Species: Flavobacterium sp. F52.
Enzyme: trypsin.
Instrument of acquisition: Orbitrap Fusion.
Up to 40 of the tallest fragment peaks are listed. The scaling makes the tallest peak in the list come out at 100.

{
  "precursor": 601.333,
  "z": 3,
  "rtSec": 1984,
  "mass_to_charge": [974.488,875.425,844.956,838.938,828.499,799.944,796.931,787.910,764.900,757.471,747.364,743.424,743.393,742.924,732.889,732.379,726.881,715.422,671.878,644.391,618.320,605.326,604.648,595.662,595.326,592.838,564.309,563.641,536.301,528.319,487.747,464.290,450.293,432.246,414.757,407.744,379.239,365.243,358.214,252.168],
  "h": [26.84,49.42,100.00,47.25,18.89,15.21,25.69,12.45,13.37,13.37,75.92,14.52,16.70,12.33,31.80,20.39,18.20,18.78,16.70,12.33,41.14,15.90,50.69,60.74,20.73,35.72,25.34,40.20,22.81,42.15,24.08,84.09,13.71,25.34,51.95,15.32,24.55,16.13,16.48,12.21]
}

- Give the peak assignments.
  432.246: y4; 618.320: y5 +W; 747.364: y6 +E; 875.425: y7 +Q; 974.488: y8 +V; 487.747: y8^2; 732.379: y13^2; 844.956: y15^2 +PK; 563.641: y15^3; 644.391: b6; 757.471: b7 +L; 379.239: b7^2; 828.499: b8 +A; 414.757: b8^2; 464.290: b9^2 +V; 528.319: b10^2 +Q; 592.838: b11^2 +E; 799.944: b14^2 +WLD; 787.910: y14-17^2; 595.326: precursor-18^3; 595.662: precursor-17^3

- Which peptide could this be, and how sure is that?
  LPKPHALAVQEWLDGK
How sure: 0.99
Also possible: none in contention